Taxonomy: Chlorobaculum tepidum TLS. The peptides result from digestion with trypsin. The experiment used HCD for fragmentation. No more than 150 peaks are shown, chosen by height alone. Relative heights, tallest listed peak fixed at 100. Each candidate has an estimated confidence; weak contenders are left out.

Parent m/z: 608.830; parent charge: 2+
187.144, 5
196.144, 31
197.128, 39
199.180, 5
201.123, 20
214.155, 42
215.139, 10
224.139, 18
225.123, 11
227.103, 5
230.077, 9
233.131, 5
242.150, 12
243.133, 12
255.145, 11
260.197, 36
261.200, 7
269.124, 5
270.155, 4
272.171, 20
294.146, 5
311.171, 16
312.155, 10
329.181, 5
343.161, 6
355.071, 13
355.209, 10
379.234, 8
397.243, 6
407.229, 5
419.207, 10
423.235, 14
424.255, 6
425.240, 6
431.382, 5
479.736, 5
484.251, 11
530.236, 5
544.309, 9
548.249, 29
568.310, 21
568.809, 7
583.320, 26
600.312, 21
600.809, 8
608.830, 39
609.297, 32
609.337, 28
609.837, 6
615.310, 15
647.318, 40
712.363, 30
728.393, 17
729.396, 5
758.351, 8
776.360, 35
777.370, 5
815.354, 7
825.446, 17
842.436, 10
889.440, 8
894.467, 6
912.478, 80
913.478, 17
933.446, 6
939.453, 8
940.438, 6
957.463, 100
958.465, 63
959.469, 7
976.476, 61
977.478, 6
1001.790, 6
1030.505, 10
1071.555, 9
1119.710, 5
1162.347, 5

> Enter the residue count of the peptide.
10 residues.

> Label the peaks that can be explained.
260.197: y(2), 261.200: y(2) isotope, 269.124: b(2)-NH3, 343.161: internal-LND, 544.309: y(9)++, 600.312: p-NH3++, 600.809: p-NH3++ isotope, 608.830: p++, 609.337: p++ isotope, 609.837: p++ 2nd isotope, 615.310: b(5), 728.393: b(6), 729.396: b(6) isotope, 842.436: b(7), 939.453: b(8)-H2O, 940.438: b(8)-NH3, 957.463: b(8), 958.465: b(8) isotope, 959.469: b(8) 2nd isotope

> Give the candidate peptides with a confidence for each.
ERESLLNDIK
Match confidence: near certain
Probable co-eluting peptide: QLSLEVEM(+15.99)PR, 2+, precursor 609.31. Ions: 242.150: b(2), 272.171: y(2), 329.181: b(3), 419.207: y(3), 548.249: y(4), 647.318: y(5), 776.360: y(6), 889.440: y(7), 976.476: y(8)